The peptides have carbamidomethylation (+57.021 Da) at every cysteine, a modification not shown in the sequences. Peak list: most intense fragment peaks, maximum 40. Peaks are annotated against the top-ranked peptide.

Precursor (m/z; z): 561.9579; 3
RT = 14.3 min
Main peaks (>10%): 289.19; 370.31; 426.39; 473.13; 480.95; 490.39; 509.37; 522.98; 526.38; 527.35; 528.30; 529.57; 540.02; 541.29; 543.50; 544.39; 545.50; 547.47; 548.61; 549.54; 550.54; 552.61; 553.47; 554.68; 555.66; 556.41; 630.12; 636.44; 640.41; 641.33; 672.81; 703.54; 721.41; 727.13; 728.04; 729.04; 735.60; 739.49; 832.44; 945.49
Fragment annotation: 289.19 (y(3)); 370.31 (y(7)^2); 426.39 (y(4)); 509.37 (y(5)-H2O); 522.98 (b(9)^2); 527.35 (y(5)); 528.30 (y(5)+i); 556.41 (prec-H2O^3); 630.12 (b(11)^2); 640.41 (y(6)); 641.33 (y(6)+i); 727.13 (b(13)^2); 739.49 (y(7)); 832.44 (b(7)); 945.49 (b(8))
Matches:
- RLEGCSEIVLTHGGR 99%
Formula: C69H118N24O23S | Error: -0.2 ppm | Share of listed intensity explained: 34% | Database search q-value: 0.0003 | Protein's organism: Equus caballus | Measured neutral mass: 1682.852 Da | Order not fixed by the main ion series: R1-E7, G14-R15

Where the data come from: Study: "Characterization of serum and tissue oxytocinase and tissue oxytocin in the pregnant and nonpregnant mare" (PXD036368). The sample was prepared from Equus caballus. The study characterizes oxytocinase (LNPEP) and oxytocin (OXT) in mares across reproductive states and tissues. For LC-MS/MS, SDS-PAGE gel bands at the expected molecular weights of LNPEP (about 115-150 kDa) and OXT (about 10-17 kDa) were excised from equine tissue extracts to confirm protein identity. Protease: trypsin. The measurements were made on Orbitrap Fusion. The fragment scans are low resolution (about ±0.5 m/z).